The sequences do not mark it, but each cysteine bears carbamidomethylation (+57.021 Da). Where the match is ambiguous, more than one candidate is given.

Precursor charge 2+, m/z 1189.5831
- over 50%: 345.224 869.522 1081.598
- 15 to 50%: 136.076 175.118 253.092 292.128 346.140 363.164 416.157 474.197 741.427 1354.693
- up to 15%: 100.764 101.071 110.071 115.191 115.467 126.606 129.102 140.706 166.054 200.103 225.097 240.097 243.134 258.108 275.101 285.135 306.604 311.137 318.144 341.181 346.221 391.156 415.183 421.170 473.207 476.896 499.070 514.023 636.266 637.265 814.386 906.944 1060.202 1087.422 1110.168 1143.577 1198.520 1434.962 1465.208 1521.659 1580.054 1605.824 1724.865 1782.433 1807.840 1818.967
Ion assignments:
ion	m/z
y1	175.118
y3	345.224
y7	741.427
y8	869.522
y10	1081.598
y13	1354.693
y16	1724.865
b2	200.103
b3	363.164
b3-NH3	346.140
b4-H2O	473.207
b4-NH3	474.197
b5-H2O	636.266
b5-NH3	637.265
a1	101.071
EQ-H2O internal	240.097
EQ internal	258.108
YQ internal	292.128
PDK internal	341.181
QYE internal	421.170
immonium Y	136.076
Best hit: QAYQYEQISADPDKPLADGIR, highly likely
Modifications: none | Theoretical neutral mass: 2377.1550 Da | Error: -1.4 ppm | Share of listed intensity explained: 64% | Bonds covered: 9 of 20 | Order taken from the database: Q1-A2, Q4-Y5, E6-I8, S9-D11, P12-D13, P15-D18, G19-I20

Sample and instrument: Conditions of this sample: run type: standard. Peptide fragmentation: HCD. The peptides are synthetic standards.